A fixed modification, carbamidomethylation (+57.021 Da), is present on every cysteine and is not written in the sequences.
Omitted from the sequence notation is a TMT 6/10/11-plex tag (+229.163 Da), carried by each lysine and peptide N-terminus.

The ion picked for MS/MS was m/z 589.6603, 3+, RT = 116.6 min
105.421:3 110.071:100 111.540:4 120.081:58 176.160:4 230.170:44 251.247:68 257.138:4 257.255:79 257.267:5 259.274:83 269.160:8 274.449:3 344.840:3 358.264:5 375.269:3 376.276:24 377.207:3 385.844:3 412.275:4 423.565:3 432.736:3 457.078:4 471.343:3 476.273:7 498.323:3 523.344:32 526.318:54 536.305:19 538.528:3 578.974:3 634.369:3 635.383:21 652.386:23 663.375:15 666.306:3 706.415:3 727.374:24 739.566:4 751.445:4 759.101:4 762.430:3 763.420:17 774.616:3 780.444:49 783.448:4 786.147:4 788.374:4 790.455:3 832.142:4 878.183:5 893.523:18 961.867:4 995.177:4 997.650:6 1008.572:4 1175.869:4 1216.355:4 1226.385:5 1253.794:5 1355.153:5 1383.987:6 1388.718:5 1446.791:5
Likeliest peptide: M[+15.9949]VNHFIQEFK
P(correct): 99%
Not ruled out: none in contention
Mods: oxidation on M1; Calculated mass: 1765.9591 Da; Matched intensity: 53%; Backbone bonds with an ion: 8 of 9; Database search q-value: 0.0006; Precursor neutral mass: 1765.959 Da; Order not shown by the fragments: N3-H4
Fragment annotation: 110.071 (H immonium) | 120.081 (F immonium) | 230.170 (whole tag) | 358.264 (y1-H2O+) | 376.276 (y1+) | 377.207 (b1+) | 412.275 (b2-CH4SO+) | 476.273 (b2+) | 523.344 (y2+) | 526.318 (b3-CH4SO+) | 634.369 (y3-H2O+) | 652.386 (y3+) | 663.375 (b4-CH4SO+) | 727.374 (b4+) | 762.430 (y4-H2O+) | 763.420 (y4-NH3+) | 780.444 (y4+) | 893.523 (y5+)

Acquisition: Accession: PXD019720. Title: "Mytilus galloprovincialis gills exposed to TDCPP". This sample is of Mytilus galloprovincialis origin. Sample details: run type: fraction series; material: gills; mixed conditions: control, solvent control (acetone) and TDCPP 10 µg/L at 7 and 28 days; extract: high pH reversed-phase peptide fraction; fraction: fraction 7. Proteins were digested with trypsin. The experiment used LTQ Orbitrap Elite as its mass spectrometer.